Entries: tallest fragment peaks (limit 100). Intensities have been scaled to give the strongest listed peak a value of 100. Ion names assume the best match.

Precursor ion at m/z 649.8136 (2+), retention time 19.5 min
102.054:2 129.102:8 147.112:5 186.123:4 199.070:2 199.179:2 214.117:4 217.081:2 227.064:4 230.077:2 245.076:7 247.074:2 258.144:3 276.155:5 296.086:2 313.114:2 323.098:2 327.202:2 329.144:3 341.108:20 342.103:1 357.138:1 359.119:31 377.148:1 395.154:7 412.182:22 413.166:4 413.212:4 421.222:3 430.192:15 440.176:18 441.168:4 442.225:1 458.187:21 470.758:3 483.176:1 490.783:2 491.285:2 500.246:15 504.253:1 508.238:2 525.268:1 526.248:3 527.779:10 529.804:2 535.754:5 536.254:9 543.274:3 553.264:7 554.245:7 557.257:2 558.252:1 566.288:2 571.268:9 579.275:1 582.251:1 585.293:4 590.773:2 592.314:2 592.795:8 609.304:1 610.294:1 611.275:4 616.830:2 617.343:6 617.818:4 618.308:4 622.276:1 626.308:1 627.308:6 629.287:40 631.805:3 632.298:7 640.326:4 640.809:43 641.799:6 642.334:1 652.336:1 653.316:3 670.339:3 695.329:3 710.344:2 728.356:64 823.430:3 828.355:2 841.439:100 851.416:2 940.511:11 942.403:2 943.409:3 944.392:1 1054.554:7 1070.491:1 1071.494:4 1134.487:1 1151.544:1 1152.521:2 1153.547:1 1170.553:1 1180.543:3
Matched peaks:
841.44: y(7)
728.36: y(6)
640.81: p-H2O²⁺
629.29: y(5)
359.12: b(3)
458.19: b(4)
341.11: b(3)-H2O
440.18: b(4)-H2O
500.25: y(4)
430.19: a(4)
940.51: y(8)
527.78: y(9)²⁺
571.27: b(5)
129.10: y(1)-H2O
245.08: b(2)
553.26: b(5)-H2O
554.25: b(5)-NH3
1054.55: y(9)
276.16: y(2)
147.11: y(1)
227.06: b(2)-H2O
186.12: internal NV-CO
611.28: y(5)-H2O
413.21: y(3)
214.12: internal NV
585.29: y(10)²⁺
823.43: y(7)-H2O
543.27: a(5)
670.34: b(6)
329.14: internal DNV
653.32: b(6)-NH3
421.22: y(7)²⁺
470.76: y(8)²⁺
258.14: y(2)-H2O
1152.52: b(10)
710.34: y(6)-H2O
327.20: internal NVL
217.08: a(2)
230.08: internal DN
102.05: a(1)
Proposed peptides:
* EDNVLVESHEK | near certain
Modified residues: none
Theoretical neutral mass: 1297.6150 Da
Explained intensity: 74%
Neutral mass: 1297.613 Da

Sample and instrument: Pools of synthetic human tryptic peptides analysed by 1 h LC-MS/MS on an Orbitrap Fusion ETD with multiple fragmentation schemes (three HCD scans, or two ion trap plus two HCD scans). Sample details: run type: standard. Acquired with HCD fragmentation. No biological sample was used; the peptides were synthesised.